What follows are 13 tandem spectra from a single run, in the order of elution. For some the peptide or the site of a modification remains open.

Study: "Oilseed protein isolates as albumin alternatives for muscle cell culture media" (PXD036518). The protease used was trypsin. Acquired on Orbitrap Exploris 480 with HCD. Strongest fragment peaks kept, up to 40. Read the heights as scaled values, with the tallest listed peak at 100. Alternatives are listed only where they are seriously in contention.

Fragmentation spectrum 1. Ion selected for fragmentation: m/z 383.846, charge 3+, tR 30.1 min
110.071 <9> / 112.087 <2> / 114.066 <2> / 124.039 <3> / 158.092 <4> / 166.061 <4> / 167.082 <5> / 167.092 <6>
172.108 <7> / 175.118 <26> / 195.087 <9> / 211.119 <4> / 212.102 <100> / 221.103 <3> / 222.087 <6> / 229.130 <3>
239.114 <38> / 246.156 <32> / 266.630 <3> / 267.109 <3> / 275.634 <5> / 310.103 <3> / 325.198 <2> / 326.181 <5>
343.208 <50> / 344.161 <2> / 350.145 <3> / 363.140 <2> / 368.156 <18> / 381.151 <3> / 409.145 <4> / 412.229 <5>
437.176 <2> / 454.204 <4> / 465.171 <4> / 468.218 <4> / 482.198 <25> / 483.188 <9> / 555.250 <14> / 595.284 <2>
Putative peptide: THENID[-18.0106]DPAR (0.45) or THENIDD[-18.0106]PAR (0.45)
Marked peaks, assuming the first:
Imm-H	110.071
Imm-R-NH3	112.087
y1-NH3	158.092
y3 2+	172.108
y1	175.118
a2	211.119
b2-H2O	221.103
y2-NH3	229.130
b2	239.114
y2	246.156
internal-HE	267.109
internal-D[-18.0106]DP	310.103
y3-H2O	325.198
y3-NH3	326.181
y3	343.208
b3-H2O	350.145
internal-HEN-H2O	363.140
b3	368.156
internal-HEN	381.151
a4	454.204
b4-NH3	465.171
b4	482.198
y5	555.250
b5	595.284

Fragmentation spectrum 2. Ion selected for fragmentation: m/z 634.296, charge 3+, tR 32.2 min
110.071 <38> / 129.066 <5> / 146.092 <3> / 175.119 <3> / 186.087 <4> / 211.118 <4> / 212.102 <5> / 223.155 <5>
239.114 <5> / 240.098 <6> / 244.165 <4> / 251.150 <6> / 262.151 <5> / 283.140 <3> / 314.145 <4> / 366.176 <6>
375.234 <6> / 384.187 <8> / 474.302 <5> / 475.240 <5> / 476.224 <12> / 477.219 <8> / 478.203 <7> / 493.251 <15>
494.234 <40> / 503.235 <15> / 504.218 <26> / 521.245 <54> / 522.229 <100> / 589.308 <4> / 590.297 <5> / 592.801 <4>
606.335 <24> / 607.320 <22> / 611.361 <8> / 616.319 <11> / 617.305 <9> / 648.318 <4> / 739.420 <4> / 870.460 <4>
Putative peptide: QQGQM[+15.9949]QGQ[+0.9840]QMQHVISR (0.45) or QQGQM[+15.9949]QGQQ[+0.9840]MQHVISR (0.35) or QQGQM[+15.9949]Q[+0.9840]GQQMQHVISR (0.10) or QQGQ[+0.9840]M[+15.9949]QGQQMQHVISR (0.05)
Marked peaks, assuming the first:
Imm-H	110.071
y1	175.119
b2-H2O	239.114
b2-NH3	240.098
y2	262.151
b3	314.145
y3	375.234
y4	474.302
y10 2+	592.801
y5	611.361
y6	739.420
y7	870.460

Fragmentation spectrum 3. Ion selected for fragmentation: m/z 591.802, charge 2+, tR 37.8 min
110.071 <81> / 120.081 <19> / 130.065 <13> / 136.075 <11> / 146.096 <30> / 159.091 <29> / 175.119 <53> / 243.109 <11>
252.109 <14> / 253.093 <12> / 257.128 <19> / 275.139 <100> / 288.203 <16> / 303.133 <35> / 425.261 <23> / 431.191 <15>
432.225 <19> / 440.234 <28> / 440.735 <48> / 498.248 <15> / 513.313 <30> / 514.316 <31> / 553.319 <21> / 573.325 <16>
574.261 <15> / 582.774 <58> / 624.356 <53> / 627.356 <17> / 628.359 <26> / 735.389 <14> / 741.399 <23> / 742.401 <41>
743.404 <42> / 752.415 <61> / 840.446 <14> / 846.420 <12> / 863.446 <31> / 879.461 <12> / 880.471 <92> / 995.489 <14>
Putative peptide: [+26.0157]-EFQQAQHLR (0.90)
Marked peaks:
Imm-H	110.071
Imm-F	120.081
y1	175.119
a2	275.139
y2	288.203
b2	303.133
y3	425.261
b3	431.191
y7-NH3 2+	432.225
y4	553.319
y5	624.356
y6-NH3	735.389
y6	752.415
y7-NH3	863.446
y7	880.471

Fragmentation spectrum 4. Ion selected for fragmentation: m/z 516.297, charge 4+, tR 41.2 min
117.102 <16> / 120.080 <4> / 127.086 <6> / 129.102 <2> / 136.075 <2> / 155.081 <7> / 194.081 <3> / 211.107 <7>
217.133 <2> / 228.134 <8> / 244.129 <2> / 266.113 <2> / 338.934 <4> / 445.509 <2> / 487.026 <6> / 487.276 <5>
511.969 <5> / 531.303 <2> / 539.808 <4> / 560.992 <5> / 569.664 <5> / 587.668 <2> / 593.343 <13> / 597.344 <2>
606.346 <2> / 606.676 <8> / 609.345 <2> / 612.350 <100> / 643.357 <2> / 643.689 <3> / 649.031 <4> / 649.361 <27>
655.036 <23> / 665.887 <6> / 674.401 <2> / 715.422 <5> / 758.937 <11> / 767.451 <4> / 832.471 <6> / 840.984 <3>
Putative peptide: VQGPFSVIRPPLRSQRPQ (0.90)
Marked peaks:
Imm-F	120.080
internal-GP-CO	127.086
internal-GP	155.081
b2-NH3	211.107
b2	228.134
y2	244.129
y13 3+	511.969
y9 2+	539.808
y14 3+	560.992
y15 3+	593.343
y10-NH3 2+	609.345
y16 3+	612.350
y17 3+	655.036
y11-NH3 2+	665.887
y11 2+	674.401
b13-H2O 2+	715.422
b14-H2O 2+	758.937
y13 2+	767.451
y14-NH3 2+	832.471
y14 2+	840.984

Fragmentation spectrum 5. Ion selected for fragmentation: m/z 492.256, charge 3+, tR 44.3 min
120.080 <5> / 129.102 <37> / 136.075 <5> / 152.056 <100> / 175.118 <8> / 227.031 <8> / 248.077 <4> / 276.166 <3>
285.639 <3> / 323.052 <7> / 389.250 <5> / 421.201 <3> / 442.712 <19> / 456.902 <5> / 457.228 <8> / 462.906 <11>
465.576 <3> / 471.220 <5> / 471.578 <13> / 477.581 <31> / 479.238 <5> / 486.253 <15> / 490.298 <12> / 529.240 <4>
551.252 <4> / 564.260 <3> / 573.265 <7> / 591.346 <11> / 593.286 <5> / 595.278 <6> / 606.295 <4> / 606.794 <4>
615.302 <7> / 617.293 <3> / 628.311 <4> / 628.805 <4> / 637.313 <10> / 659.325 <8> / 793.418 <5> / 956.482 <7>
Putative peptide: IKFNTLETTLTR with a calcium ion in place of two protons (+37.947 Da); the site is not settled (0.90)
Marked peaks:
Imm-F	120.080
y1	175.118
y2	276.166
b3	389.250
b7 2+	442.712
p-H2O 3+	486.253
y4	490.298
y5	591.346
y10 2+	617.293

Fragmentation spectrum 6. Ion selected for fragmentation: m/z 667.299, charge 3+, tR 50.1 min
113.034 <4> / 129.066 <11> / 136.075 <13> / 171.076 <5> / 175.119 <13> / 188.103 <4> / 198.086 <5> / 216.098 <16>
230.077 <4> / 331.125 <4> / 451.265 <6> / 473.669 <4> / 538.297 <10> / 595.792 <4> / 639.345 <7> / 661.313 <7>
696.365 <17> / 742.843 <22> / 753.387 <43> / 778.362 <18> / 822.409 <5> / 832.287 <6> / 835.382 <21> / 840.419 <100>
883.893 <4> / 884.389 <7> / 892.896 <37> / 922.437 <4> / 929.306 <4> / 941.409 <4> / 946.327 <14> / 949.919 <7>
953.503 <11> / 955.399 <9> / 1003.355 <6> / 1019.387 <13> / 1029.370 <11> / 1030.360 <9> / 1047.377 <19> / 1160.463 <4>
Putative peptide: unknown

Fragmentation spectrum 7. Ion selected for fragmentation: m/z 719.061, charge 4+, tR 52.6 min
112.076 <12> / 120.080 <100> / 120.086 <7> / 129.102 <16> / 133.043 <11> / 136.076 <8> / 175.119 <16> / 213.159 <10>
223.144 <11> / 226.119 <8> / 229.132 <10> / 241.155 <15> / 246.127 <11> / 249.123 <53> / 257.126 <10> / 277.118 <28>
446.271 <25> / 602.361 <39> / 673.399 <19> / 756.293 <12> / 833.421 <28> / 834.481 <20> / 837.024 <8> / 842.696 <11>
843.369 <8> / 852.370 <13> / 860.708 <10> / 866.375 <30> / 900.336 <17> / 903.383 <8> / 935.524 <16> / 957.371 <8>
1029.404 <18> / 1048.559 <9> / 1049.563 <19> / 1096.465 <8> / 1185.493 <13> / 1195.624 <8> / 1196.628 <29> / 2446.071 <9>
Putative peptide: FEAGQMEVWDHTSNELQC[+57.0215]AGVTVAR, carrying a calcium ion in place of two protons (+37.947 Da) at an undetermined site (0.40)
Marked peaks:
Imm-F	120.080
Imm-C(cam)	133.043
y1	175.119
y2-NH3	229.132
a2	249.123
internal-AGQ	257.126
b2	277.118
y4	446.271
y6	602.361
y7	673.399
y8	833.421
y22 3+	842.696
y23 3+	866.375
b15 2+	900.336

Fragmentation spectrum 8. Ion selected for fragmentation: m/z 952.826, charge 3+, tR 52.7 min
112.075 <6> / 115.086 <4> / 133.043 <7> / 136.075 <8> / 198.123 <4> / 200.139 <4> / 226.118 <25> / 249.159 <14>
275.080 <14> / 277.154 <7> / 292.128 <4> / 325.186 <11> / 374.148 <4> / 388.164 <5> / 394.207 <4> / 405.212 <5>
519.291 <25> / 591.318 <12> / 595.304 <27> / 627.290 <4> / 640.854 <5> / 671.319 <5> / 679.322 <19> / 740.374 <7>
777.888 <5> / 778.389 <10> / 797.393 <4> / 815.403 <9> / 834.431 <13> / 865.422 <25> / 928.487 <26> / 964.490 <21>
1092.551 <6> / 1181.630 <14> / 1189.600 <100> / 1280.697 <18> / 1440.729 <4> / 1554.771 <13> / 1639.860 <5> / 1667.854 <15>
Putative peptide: IYQTATHLPRVC[+57.0215]NIPQVSVC[+57.0215]PFQK (0.75)
Marked peaks:
Imm-C(cam)	133.043
Imm-Y	136.075
internal-PQ-CO	198.123
internal-PQ	226.118
a2	249.159
internal-C[+57.0215]N	275.080
b2	277.154
internal-YQ	292.128
internal-NIP	325.186
internal-VC[+57.0215]N	374.148
internal-C[+57.0215]NI	388.164
b3	405.212
y4	519.291
b10 2+	591.318
y10 2+	595.304
b11 2+	640.854
internal-PQVSVC[+57.0215]	671.319
y5	679.322
b13 2+	777.888
y6	778.389
b7-H2O	797.393
b7	815.403
b14 2+	834.431
y7	865.422
b8	928.487
y8	964.490
y9	1092.551
b10	1181.630
y10	1189.600
b11	1280.697
b12	1440.729
b13	1554.771
a14	1639.860
b14	1667.854

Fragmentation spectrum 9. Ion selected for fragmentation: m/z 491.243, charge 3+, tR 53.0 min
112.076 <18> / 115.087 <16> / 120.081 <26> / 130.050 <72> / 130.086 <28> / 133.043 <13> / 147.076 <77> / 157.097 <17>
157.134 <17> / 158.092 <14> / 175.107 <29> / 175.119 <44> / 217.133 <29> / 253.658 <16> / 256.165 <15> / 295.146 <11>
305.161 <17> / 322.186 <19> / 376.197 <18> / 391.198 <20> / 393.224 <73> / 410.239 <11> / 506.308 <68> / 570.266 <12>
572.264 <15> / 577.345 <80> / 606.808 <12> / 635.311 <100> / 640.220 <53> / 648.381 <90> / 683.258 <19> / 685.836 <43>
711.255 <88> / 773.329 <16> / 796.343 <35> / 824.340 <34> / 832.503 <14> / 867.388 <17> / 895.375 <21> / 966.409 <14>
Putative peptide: TTGNEDAIAALAFR and a sodium ion in place of a proton (+21.982 Da), position not fixed by the fragments (0.90)
Marked peaks:
Imm-F	120.081
y1-NH3	158.092
a2	175.107
y1	175.119
y4 2+	253.658
internal-AIA	256.165
y2-NH3	305.161
y2	322.186
y3-NH3	376.197
y3	393.224
y4	506.308
y5	577.345
y12 2+	635.311
b6	640.220
y6	648.381
a7	683.258
y13 2+	685.836
b7	711.255
a8	796.343
b8	824.340
y8	832.503
b9	895.375
b10	966.409

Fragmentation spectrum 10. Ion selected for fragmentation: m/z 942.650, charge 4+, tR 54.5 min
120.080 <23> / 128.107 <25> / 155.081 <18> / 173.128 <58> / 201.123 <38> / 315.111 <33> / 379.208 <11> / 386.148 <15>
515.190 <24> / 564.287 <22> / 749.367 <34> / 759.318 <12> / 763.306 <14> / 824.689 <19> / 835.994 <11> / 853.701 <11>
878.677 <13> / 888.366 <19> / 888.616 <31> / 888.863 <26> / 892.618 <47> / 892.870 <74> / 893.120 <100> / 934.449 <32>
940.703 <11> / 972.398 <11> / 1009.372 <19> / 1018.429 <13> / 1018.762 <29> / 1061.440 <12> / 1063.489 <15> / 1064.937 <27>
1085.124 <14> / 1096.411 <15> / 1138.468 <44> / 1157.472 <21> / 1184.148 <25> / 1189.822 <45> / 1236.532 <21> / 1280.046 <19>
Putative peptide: VTPGC[+57.0215]AETFMDSPVFGQGQSQEQGQEGQGQGQGFR plus a potassium ion in place of a proton (+37.956 Da), site not determined (0.40)
Marked peaks:
Imm-F	120.080
a2	173.128
b2	201.123
internal-PGC[+57.0215]	315.111
y3	379.208
internal-PGC[+57.0215]A	386.148
internal-PGC[+57.0215]AE	515.190
y5	564.287
y7	749.367
y14-H2O 2+	763.306
y33 4+	892.618
y33 4+ iso1	892.870
y33 4+ iso2	893.120
y9	934.449
y18 2+	972.398
y10	1063.489
y20 2+	1064.937
y21 2+	1138.468
y23 2+	1236.532
y24 2+	1280.046

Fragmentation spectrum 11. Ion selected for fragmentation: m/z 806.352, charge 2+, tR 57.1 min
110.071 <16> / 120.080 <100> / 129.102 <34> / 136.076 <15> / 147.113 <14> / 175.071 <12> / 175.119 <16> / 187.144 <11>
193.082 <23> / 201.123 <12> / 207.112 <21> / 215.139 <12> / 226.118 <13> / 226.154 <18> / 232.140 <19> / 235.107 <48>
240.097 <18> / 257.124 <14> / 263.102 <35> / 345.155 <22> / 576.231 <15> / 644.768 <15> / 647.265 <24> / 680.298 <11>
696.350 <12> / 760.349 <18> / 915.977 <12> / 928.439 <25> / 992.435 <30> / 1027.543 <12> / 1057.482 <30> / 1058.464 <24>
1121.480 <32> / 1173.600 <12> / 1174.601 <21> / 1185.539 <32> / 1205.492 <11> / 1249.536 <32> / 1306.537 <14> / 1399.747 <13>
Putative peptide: unknown

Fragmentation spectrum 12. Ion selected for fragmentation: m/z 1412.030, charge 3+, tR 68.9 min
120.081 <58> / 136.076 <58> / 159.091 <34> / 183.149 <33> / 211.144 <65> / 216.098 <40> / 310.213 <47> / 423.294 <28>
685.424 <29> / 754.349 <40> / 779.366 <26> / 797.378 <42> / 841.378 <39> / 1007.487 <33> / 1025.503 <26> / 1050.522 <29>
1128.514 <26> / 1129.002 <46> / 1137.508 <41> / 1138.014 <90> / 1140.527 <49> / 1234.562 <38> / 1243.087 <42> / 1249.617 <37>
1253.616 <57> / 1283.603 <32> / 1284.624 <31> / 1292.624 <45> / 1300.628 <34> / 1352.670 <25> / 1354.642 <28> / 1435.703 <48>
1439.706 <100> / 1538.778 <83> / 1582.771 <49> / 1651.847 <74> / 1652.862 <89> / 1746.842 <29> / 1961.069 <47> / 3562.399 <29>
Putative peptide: TGDTIATHPGVAQWFYNDGNQPLVIVSVLDLASHQNQLD (0.90)
Marked peaks:
Imm-F	120.081
Imm-Y	136.076
Imm-W	159.091
internal-PL-CO	183.149
internal-PL	211.144
internal-PLV	310.213
internal-PLVI	423.294
y6	754.349
b8-H2O	779.366
b8	797.378
y7	841.378
y9-H2O	1007.487
y9	1025.503
b11	1050.522
b21-H2O 2+	1128.514
b21-NH3 2+	1129.002
b21 2+	1137.508
b21 2+ iso1	1138.014
y10	1140.527
b13	1249.617
y11	1253.616
b24-NH3 2+	1283.603
y12	1352.670
b14	1435.703
y13	1439.706
y14	1538.778
b15	1582.771
y15	1651.847
y15 iso1	1652.862
y18	1961.069

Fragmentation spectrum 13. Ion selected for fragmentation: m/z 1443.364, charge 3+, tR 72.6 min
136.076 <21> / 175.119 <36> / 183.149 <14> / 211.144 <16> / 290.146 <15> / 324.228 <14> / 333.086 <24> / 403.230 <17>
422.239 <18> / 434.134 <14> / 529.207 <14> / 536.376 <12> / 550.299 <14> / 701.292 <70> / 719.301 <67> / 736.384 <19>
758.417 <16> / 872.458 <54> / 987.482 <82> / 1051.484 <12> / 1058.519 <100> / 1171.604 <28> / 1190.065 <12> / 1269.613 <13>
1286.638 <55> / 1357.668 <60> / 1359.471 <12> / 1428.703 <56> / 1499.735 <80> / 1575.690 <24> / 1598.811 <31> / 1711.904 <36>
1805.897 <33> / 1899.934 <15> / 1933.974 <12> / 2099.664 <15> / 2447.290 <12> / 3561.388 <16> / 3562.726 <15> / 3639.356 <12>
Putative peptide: C[+57.0215]GDTIATPPGVAQWFYNN[+0.9840]GNEPLILVAAADIAN[+0.9840]NLNQLDR (0.55) or C[+57.0215]GDTIATPPGVAQWFYNNGN[+0.9840]EPLILVAAADIAN[+0.9840]NLNQLDR (0.15) or C[+57.0215]GDTIATPPGVAQWFYN[+0.9840]NGNEPLILVAAADIAN[+0.9840]NLNQLDR (0.10)
Marked peaks, assuming the first:
Imm-Y	136.076
y1	175.119
internal-PL-CO	183.149
internal-PL	211.144
y2	290.146
internal-PLI	324.228
b3	333.086
y3	403.230
internal-PPGVA	422.239
b4	434.134
b5-H2O	529.207
internal-PLILV	536.376
internal-PPGVAQ	550.299
b7-H2O	701.292
b7	719.301
y6	758.417
y7	872.458
y8	987.482
b11-H2O	1051.484
y9	1058.519
y10	1171.604
y11-NH3	1269.613
y11	1286.638
y12	1357.668
y13	1428.703
y14	1499.735
y15	1598.811
y16	1711.904